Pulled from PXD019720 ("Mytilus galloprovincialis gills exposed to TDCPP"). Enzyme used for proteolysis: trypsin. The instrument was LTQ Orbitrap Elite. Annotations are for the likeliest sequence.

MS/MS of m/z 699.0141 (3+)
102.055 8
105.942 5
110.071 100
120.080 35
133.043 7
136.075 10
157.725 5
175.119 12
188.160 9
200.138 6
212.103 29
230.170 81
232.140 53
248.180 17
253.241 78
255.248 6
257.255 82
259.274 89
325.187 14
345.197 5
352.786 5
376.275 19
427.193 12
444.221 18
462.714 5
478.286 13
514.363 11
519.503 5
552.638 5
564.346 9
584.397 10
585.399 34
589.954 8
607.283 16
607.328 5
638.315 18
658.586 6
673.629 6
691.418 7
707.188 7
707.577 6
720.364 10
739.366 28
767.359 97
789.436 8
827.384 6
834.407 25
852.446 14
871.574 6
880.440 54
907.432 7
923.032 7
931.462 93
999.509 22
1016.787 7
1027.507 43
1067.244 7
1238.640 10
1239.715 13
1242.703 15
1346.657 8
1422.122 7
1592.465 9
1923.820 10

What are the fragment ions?
- 175.119: y(1)+ +R
- 232.140: y(2)+ +G
- 444.221: y(4)+ +PD
- 607.283: y(5)+ +Y
- 720.364: y(6)+ +I
- 834.407: y(7)+ +N
- 931.462: y(8)+ +P
- 478.286: b(2)+ +(+229.16)-FT
- 638.315: b(3)+ +C(+57.02)
- 767.359: b(4)+ +E
- 880.440: b(5)+ +L
- 1027.507: b(6)+ +F
- 427.193: y(4)-NH3+
- 739.366: a(4)+
- 852.446: a(5)+
- 999.509: a(6)+
- 212.103: internal PN
- 325.187: internal PNI
- 102.055: imm. E
- 110.071: imm. H
- 120.080: imm. F
- 133.043: imm. C(cam)
- 136.075: imm. Y
- 230.170: whole tag

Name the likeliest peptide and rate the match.
(+229.16)-FTC(+57.02)ELFHPNIYPDGR
Confidence in the match: secure, 99%
Next best: -

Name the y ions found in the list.
y1, y2, y4, y5, y6, y7 and y8.

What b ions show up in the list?
b2, b3, b4, b5 and b6.

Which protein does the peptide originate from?
Ubiquitin-conjugating enzyme E2 G2 (MGAL_10B061461, A0A8B6FWY6), residues 73 to 87.

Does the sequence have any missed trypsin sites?
None present.